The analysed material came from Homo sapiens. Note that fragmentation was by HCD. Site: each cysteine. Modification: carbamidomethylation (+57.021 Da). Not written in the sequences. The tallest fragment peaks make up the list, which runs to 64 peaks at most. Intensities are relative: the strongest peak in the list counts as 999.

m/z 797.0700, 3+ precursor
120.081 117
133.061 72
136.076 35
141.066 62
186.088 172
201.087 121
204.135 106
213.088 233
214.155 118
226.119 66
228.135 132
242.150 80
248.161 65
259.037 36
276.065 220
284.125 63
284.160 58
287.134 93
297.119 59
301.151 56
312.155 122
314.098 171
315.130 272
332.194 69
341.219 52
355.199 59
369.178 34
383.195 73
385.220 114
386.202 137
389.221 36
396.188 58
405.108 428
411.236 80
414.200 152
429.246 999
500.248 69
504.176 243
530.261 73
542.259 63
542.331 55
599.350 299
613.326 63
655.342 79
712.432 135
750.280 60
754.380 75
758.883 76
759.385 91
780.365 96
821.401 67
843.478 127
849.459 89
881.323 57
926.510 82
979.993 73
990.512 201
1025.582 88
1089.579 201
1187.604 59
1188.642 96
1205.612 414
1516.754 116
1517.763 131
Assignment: KGPEEKKDCEVVM(+15.99)MIGLPGAGK, probability 0.85
Mods: oxidation on M13
Theoretical neutral mass: 2388.1851 Da
Explained intensity: 40%
Backbone bonds with an ion: 10 of 21
Species: Homo sapiens
Observed mass: 2388.188 Da
Peak labels: 429.246 y5; 405.108 int(DCE); 599.350 y7; 504.176 int(DCEV); 990.512 y10; 1089.579 y11; 712.432 y8; 843.478 y9; 204.135 y2; 1188.642 y12; 1025.582 y11-CH4SO; 926.510 y10-CH4SO; 332.194 y4; 226.119 int(PGA); 284.125 int(GPE); 542.331 y6
Probably mixed in: GGAEVQIFAPDVPQMHVIDHTK (3+, m/z 797.07): 186.088 b3; 248.161 y2; 315.130 b4; 385.220 y3; 414.200 b5; 500.248 y4; 542.259 b6; 655.342 b7; 849.459 y7; 1205.612 y10; 1516.754 y13